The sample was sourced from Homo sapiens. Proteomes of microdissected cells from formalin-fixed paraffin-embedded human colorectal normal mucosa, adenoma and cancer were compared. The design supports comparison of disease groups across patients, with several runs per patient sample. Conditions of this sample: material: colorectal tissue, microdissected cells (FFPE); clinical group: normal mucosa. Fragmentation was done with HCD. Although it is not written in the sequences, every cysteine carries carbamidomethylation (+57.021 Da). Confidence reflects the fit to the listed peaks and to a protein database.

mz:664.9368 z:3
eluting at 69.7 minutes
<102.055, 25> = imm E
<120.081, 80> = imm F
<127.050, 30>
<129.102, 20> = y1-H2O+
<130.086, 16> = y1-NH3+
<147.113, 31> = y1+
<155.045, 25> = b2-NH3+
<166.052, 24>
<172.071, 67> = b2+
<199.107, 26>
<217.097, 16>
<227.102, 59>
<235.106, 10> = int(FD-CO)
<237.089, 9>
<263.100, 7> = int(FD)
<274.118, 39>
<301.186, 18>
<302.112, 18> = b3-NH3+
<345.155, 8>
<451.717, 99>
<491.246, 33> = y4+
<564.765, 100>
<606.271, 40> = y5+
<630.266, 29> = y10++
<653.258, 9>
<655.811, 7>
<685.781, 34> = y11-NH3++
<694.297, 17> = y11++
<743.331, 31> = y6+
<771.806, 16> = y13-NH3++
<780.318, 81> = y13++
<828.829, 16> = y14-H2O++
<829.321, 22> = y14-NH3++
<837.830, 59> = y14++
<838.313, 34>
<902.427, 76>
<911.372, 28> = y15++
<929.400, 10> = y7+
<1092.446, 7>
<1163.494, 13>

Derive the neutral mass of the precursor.
1991.789 Da, obtained as 3 × (m/z − 1.00728).

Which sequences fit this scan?
GNFDGDQTNDWHDSQEK
Chance of being right: 0.99

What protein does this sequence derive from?
IgGFc-binding protein (FCGBP, Q9Y6R7), residues 5373 to 5389.

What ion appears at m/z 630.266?
The peak at m/z 630.266 is y10++: the last 10 residues (TNDWHDSQEK), charge 2+.

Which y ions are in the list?
y1, y4, y5, y6, y7, y10, y11, y13, y14 and y15.